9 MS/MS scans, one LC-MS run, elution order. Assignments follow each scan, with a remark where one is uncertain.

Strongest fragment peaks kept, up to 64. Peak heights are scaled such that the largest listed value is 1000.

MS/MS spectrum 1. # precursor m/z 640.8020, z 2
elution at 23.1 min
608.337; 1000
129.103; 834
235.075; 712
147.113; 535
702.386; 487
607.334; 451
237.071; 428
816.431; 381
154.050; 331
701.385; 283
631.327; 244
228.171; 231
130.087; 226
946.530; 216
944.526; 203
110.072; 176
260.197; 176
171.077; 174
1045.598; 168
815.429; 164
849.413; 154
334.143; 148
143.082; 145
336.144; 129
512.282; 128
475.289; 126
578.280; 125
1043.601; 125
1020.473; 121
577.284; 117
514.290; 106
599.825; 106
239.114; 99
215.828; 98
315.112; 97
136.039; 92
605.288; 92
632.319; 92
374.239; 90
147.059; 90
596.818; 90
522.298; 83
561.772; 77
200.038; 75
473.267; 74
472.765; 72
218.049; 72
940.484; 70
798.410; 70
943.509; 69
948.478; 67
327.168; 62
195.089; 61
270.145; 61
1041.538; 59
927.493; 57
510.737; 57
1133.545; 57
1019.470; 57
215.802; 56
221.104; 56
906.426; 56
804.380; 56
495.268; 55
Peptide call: ASC(+71.04)VGDKDGMVK
Match confidence: tentative, 40%
Not ruled out: none found
What each peak is: 129.103: y1-H2O, 130.087: y1-NH3, 147.113: y1, 228.171: y2-H2O, 315.112: b3-H2O, 561.772: y10(2+), 605.288: y11(2+), 849.413: y8, 948.478: y9

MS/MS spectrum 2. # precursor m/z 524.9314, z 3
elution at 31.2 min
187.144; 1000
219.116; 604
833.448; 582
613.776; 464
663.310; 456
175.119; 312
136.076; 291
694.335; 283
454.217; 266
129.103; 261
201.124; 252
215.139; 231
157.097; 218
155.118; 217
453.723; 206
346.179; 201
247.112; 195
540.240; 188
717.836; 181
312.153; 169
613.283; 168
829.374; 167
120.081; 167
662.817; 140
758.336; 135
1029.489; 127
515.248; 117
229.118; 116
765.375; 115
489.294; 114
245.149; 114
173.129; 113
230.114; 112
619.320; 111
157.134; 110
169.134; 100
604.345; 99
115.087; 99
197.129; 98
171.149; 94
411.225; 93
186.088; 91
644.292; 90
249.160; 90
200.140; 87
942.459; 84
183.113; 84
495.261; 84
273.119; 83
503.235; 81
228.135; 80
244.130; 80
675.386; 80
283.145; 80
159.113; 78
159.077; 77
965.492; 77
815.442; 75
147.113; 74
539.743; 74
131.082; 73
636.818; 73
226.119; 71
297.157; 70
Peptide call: VGSANLSLANGM(+15.99)QHR with an M+2 precursor
Match confidence: good, 95%
Not ruled out: VGSANLSLANGMQH(+15.99)R with an M+2 precursor [speculative, 5%]
Too few site-determining ions to place the modification firmly.
Calculated mass: 1569.7682 Da
Matched intensity: 20%
Protein: Uncharacterized protein (Esi_0189_0025, D7FPF1)
Species: Ectocarpus siliculosus
What each peak is for the first candidate: 129.103: a2, 157.097: b2, 175.119: y1, 226.119: b3-H2O, 244.130: b3, 297.157: b4-H2O, 515.248: y9(2+), 644.292: y5, 694.335: y6-CH4SO, 758.336: y6, 765.375: y7-CH4SO, 829.374: y7, 942.459: y8, 965.492: y9-CH4SO, 1029.489: y9

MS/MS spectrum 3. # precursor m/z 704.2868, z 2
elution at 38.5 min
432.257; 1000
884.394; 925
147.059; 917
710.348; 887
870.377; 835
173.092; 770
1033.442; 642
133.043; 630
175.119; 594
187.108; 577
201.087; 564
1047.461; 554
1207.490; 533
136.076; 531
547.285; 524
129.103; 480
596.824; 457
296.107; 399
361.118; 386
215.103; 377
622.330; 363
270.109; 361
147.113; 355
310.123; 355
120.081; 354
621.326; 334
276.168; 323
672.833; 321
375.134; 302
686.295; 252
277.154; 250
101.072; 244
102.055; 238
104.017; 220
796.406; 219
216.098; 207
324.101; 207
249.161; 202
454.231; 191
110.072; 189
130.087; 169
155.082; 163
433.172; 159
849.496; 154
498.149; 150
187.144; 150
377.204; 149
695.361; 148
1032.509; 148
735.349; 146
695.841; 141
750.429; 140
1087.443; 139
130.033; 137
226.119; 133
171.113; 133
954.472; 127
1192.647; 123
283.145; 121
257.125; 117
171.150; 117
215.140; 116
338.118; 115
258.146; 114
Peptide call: AEC(+57.02)YC(+71.04)YDGVTR
Match confidence: good, 90%
Not ruled out: none found
Calculated mass: 1406.5595 Da
Matched intensity: 41%
Protein: Eukaryotic translation initiation factor 4C (EIF1, D7FLZ6)
Species: Ectocarpus siliculosus
What each peak is: 102.055: imm E, 133.043: imm C(cam), 136.076: imm Y, 173.092: a2, 175.119: y1, 201.087: b2, 258.146: int. GVT, 276.168: y2, 361.118: b3, 432.257: y4, 498.149: int. C(+57.02)YC(+71.04), 547.285: y5, 710.348: y6, 884.394: y7, 1047.461: y8, 1207.490: y9

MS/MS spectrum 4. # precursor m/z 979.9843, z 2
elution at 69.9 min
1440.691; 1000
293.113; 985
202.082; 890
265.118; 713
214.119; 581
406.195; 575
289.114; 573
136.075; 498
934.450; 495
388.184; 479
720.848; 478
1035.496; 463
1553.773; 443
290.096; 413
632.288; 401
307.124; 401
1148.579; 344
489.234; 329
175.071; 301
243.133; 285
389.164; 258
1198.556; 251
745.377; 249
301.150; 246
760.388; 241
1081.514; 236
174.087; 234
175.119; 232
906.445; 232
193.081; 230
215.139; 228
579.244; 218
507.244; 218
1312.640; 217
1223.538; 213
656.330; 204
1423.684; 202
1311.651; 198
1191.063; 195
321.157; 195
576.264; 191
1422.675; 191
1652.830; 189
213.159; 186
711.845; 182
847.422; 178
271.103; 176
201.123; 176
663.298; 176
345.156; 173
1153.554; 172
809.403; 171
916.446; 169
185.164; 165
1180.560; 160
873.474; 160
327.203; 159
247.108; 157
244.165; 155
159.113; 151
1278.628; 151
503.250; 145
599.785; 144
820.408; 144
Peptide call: EYLTSSKPEYLEIVNSS
Match confidence: firm, 99%
Not ruled out: none found
Calculated mass: 1957.9521 Da
Matched intensity: 76%
Protein: ATP synthase subunit alpha, chloroplastic (atpA, D1J797)
Species: Ectocarpus siliculosus
What each peak is: 136.075: imm Y, 174.087: int. NS-CO, 175.071: y2-H2O, 185.164: int. IV-CO, 193.081: y2, 202.082: int. NS, 213.159: int. IV, 214.119: int. VN, 215.139: int. LT, 243.133: int. LE, 265.118: a2, 289.114: y3-H2O, 290.096: y3-NH3, 293.113: b2, 301.150: int. VNS, 307.124: y3, 327.203: int. IVN, 388.184: b3-H2O, 389.164: y4-NH3, 406.195: b3, 489.234: b4-H2O, 503.250: int. PEYL, 507.244: b4, 576.264: b5-H2O, 599.785: b10(2+), 632.288: int. PEYLE, 656.330: b11(2+), 663.298: b6-H2O, 711.845: b12-H2O(2+), 720.848: b12(2+), 745.377: int. PEYLEI, 809.403: b7, 906.445: b8, 1035.496: b9, 1180.560: b10-H2O, 1198.556: b10, 1311.651: b11, 1422.675: b12-H2O, 1423.684: b12-H2O iso1, 1440.691: b12, 1553.773: b13, 1652.830: b14

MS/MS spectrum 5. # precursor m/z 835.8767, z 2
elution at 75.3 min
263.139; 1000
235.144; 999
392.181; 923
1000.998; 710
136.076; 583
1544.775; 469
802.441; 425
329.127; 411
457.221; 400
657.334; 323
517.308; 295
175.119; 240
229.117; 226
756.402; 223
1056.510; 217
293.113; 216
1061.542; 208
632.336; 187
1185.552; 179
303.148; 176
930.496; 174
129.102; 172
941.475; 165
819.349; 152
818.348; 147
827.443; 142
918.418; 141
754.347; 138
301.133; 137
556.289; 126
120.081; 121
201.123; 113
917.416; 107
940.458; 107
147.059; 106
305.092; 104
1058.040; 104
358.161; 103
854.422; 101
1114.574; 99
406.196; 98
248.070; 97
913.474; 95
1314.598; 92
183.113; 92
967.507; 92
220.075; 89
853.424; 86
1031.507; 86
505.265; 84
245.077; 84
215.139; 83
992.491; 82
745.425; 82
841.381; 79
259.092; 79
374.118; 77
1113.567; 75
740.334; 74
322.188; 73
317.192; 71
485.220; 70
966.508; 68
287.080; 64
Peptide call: C(+57.02)SGSTFLVFADYM(+15.99)R with an M+1 precursor
Match confidence: tentative, 50%
Not ruled out: none found
What each peak is: 120.081: imm F, 136.076: imm Y, 175.119: y1, 220.075: a2, 248.070: b2, 287.080: b3-H2O, 305.092: b3, 374.118: b4-H2O, 485.220: y3, 754.347: y6-CH4SO, 818.348: y6, 819.349: y6 iso1, 853.424: y7-CH4SO, 854.422: y7-CH4SO iso1, 917.416: y7, 918.418: y7 iso1, 966.508: y8-CH4SO, 967.507: y8-CH4SO iso1, 1113.567: y9-CH4SO, 1114.574: y9-CH4SO iso1

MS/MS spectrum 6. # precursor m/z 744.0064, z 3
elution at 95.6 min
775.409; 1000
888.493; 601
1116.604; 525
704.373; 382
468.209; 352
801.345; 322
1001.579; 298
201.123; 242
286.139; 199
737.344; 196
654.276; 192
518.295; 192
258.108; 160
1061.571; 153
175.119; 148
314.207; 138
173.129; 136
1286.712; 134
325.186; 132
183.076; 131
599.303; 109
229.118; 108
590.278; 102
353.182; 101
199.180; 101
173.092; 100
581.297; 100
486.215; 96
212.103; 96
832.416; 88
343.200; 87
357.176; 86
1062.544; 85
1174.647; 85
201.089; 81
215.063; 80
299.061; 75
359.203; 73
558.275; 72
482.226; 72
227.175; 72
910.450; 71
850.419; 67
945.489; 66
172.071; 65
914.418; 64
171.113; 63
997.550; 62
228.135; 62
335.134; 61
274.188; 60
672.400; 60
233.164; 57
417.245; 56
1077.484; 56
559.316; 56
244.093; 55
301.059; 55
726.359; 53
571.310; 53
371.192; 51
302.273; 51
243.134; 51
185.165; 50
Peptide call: GNYFSDLLN(+0.98)GAYIFGDSTM(+15.99)K
Match confidence: fair, 80%
Not ruled out: none found
What each peak is: 172.071: b2, 335.134: b3, 482.226: y4, 590.278: y6-CH4SO, 654.276: y6, 737.344: y7-CH4SO, 801.345: y7, 914.418: y8, 1077.484: y9

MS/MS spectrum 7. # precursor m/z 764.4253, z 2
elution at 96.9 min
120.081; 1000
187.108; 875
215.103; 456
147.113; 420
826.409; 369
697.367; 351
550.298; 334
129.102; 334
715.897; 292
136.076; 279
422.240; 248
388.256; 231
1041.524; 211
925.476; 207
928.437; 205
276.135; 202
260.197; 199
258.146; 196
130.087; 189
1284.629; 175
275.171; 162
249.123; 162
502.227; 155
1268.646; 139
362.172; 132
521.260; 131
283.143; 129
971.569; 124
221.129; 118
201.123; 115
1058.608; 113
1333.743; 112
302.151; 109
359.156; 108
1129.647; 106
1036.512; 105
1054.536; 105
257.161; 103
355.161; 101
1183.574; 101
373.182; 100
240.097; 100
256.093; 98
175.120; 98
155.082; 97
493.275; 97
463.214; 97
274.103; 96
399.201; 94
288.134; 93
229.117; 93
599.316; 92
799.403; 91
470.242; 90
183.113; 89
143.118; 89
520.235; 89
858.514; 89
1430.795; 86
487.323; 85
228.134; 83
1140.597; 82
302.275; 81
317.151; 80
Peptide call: PPGFASLEELVGALK
Match confidence: firm, 99%
Not ruled out: none found
Calculated mass: 1526.8344 Da
Matched intensity: 40%
Protein: U-box domain-containing protein (Esi_0002_0265, D7FQB4)
Species: Ectocarpus siliculosus
What each peak is: 120.081: imm F, 129.102: y1-H2O, 130.087: y1-NH3, 147.113: y1, 228.134: int. VGA, 260.197: y2, 276.135: int. GFA, 302.151: int. PGF, 388.256: y4, 399.201: b4, 470.242: b5, 487.323: y5, 715.897: y14(2+), 799.403: b8, 928.437: b9, 971.569: y9, 1041.524: b10, 1058.608: y10, 1129.647: y11, 1140.597: b11, 1268.646: b13, 1333.743: y13, 1430.795: y14

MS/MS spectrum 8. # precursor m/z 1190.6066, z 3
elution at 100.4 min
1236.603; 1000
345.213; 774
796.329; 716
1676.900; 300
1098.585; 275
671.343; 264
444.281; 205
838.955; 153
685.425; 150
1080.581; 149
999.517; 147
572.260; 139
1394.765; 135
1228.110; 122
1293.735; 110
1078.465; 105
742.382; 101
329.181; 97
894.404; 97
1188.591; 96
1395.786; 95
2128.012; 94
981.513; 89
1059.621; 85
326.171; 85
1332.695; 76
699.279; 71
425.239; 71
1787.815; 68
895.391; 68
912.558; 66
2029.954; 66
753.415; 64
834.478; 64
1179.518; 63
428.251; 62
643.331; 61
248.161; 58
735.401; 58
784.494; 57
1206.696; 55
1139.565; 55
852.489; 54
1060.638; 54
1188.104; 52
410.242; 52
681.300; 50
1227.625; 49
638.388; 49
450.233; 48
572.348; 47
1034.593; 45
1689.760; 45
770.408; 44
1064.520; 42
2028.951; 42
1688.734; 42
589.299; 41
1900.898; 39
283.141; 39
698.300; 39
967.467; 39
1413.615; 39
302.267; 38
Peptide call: VGSIAPIDVM(+15.99)VPPGPTGC(+71.04)DPGQTSFFQVLQVPTK
Match confidence: fair, 70%
Not ruled out: none found
What each peak is: 248.161: y2, 283.141: int. PGQ, 326.171: int. PID, 329.181: int. GSIA, 345.213: y3, 410.242: b5-H2O, 425.239: int. PIDV, 428.251: b5, 444.281: y4, 450.233: int. PPGPT, 638.388: b7, 671.343: int. PIDVM(+15.99)V, 685.425: y6, 735.401: b8-H2O, 753.415: b8, 784.494: y7, 834.478: b9-H2O, 838.955: y15(2+), 852.489: b9, 912.558: y8, 981.513: b10-H2O, 999.517: b10, 1034.593: b11-CH4SO, 1059.621: y9, 1080.581: b11-H2O, 1098.585: b11, 1139.565: y21(2+), 1206.696: y10, 1228.110: y23-NH3(2+), 1394.765: y12, 1676.900: y15

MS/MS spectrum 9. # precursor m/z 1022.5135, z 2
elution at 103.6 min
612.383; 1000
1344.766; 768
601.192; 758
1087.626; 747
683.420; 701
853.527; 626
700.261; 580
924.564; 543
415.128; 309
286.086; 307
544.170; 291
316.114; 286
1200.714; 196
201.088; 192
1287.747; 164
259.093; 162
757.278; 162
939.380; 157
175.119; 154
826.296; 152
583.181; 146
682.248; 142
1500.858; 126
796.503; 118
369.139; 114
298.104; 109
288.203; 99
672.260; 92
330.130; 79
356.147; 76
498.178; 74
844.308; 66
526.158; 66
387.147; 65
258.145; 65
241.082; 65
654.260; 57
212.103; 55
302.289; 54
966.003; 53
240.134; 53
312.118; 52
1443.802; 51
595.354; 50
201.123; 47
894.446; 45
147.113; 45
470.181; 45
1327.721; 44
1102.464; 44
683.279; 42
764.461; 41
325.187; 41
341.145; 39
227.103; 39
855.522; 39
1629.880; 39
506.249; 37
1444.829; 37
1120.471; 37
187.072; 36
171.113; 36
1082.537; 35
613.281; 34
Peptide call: C(+39.99)AAEEGVGSLYAGLAPNILR
Match confidence: fair, 70%
Not ruled out: none found
What each peak is: 171.113: int. GL, 175.119: y1, 187.072: int. EG, 201.088: int. AE, 201.123: int. SL, 212.103: int. PN, 240.134: int. GSL-H2O, 241.082: int. EE-H2O, 258.145: int. GSL, 259.093: int. EE, 286.086: b3, 288.203: y2, 298.104: int. EEG-H2O, 312.118: int. AEE-H2O, 316.114: int. EEG, 325.187: int. PNI, 330.130: int. AEE, 415.128: b4, 526.158: b5-H2O, 544.170: b5, 583.181: b6-H2O, 595.354: y5-NH3, 601.192: b6, 612.383: y5, 682.248: b7-H2O, 683.420: y6, 700.261: b7, 757.278: b8, 796.503: y7, 826.296: b9-H2O, 844.308: b9, 853.527: y8, 924.564: y9, 939.380: b10-H2O, 1087.626: y10, 1120.471: b11, 1200.714: y11, 1287.747: y12, 1344.766: y13, 1500.858: y15

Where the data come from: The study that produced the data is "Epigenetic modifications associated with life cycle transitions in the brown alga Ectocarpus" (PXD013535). Sample from Ectocarpus siliculosus. Experimental condition: strain: Ec32; material: histones from isolated nuclei; extract: acid-extracted histones, SDS-PAGE gel band, protease digest. Digested with trypsin. The peptide ions were fragmented by HCD; the mass spectrometer was Q Exactive HF-X.